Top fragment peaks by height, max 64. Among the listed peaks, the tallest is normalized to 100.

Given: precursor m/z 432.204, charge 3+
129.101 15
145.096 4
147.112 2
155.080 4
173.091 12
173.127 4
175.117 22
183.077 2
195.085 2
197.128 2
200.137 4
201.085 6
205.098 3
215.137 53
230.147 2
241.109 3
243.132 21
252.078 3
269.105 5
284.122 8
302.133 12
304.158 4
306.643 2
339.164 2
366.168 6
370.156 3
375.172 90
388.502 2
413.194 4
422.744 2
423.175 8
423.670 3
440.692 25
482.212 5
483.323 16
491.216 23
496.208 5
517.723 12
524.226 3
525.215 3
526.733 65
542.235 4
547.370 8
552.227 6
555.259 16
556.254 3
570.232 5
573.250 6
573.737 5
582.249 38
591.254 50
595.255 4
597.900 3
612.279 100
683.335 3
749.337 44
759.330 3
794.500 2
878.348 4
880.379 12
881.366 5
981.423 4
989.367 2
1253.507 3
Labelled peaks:
175.117,y1 +R
304.158,y2 +E
555.259,y5 +GGH
612.279,y6 +G
306.643,y6^2
749.337,y7 +H
375.172,y7^2
880.379,y8 +M
440.692,y8^2
981.423,y9 +T
491.216,y9^2
526.733,y10^2 +A
591.254,y11^2 +E
243.132,b2 +IE
241.109,y4-NH3^2
595.255,y6-NH3
366.168,y7-H2O^2
482.212,y9-H2O^2
517.723,y10-H2O^2
582.249,y11-H2O^2
215.137,a2
145.096,int AT-CO
155.080,int AT-H2O
173.091,int AT
183.077,int EA-H2O
195.085,int HG
201.085,int EA
269.105,int MH
284.122,int EAT-H2O
302.133,int EAT
Potential peptides:
- IEATMHGGGHER [0.70]
- LEATMHGGGHER [0.25]
Measured neutral mass: 1293.590 Da

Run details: The protease used was trypsin. Mass spectrometer Orbitrap Exploris 480, fragmentation HCD.